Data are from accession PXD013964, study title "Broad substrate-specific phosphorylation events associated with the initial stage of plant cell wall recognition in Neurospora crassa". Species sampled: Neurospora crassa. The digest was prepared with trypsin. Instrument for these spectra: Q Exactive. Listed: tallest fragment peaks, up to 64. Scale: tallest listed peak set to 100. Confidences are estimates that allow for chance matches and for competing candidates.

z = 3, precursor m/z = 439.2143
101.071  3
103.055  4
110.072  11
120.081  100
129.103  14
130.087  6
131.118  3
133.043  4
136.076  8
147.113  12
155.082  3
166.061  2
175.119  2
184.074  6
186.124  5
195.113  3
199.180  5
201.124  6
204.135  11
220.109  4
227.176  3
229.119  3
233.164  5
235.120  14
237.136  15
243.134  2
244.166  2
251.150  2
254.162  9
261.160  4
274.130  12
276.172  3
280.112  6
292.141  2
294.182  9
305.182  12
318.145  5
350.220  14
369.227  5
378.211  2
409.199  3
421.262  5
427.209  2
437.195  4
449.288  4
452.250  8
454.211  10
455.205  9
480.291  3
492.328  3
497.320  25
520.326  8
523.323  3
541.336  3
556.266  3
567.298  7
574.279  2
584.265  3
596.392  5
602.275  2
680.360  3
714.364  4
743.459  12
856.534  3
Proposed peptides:
#1 HPGYFFLC[+57.0215]FK - 99%
Theoretical neutral mass: 1314.6220 Da
Mass error: -0.7 ppm
Explained intensity: 54%
Bond coverage: 8 of 9
Source protein: Transcription elongation factor spt-6 (spt-6, Q8NIV6)
Residues: 1341-1350
Precursor neutral mass: 1314.621 Da
Order not shown by the fragments: H1-P2
Assignments: imm(F) at 120.08, b2 at 235.12, y1-H2O at 129.10, b3-H2O at 274.13, y1 at 147.11, imm(H) at 110.07, y3 at 454.21, y2 at 294.18, b4 at 455.21, imm(Y) at 136.08, y4 at 567.30, y1-NH3 at 130.09, internal FL-CO at 233.16, internal PGY at 318.15, b4-H2O at 437.20, internal FL at 261.16, imm(C(cam)) at 133.04, y5 at 714.36, b5-H2O at 584.27, y2-H2O at 276.17, internal PG at 155.08, b5 at 602.28, a4 at 427.21, a5 at 574.28, b3 at 292.14